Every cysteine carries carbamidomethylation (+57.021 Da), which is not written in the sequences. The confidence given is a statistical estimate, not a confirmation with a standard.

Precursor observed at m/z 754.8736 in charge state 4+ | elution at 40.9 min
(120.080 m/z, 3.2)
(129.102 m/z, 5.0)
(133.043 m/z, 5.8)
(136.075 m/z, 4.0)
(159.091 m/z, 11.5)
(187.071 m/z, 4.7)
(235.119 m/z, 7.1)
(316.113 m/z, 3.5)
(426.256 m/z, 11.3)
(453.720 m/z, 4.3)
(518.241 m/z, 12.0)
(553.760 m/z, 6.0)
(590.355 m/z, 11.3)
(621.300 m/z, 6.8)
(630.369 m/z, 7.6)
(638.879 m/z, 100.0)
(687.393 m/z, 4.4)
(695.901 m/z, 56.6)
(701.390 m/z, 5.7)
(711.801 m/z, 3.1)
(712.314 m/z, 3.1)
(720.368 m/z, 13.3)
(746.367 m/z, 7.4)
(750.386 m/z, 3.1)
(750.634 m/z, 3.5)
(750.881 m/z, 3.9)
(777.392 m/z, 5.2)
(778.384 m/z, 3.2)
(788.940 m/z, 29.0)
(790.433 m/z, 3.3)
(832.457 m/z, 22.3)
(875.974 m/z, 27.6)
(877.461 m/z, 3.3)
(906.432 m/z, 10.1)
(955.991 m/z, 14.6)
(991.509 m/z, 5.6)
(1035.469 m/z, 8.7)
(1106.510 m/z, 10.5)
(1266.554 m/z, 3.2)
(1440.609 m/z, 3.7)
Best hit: PHLSGEVGEEACSSWNPPLFSPRPLPR 0.99
Molecular formula: C134H202N38O40S; Calculated monoisotopic mass: 3015.4661 Da; Precursor mass error: -0.3 ppm; Bonds covered: 13 of 26
Annotation: {"y10++": 590.355, "y11++": 638.879, "y11+++": 426.256, "y12++": 695.901, "y13++": 788.940, "y14++": 832.457, "y15++": 875.974, "y16++": 955.991, "y17++": 991.509, "b2": 235.119, "b6": 621.300, "b7": 720.368, "b8": 777.392, "b9": 906.432, "b9++": 453.720, "b10": 1035.469, "b10++": 518.241, "b11": 1106.510, "b11++": 553.760, "b12": 1266.554, "b14": 1440.609, "y11-NH3++": 630.369, "y12-NH3++": 687.393, "b14-H2O++": 711.801, "internal-GE": 187.071, "internal-GEE": 316.113, "Imm-F": 120.080, "Imm-C(cam)": 133.043, "Imm-W": 159.091}

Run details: Experimental condition: run type: standard. Precursor fragmentation: HCD. Material: synthetic peptides.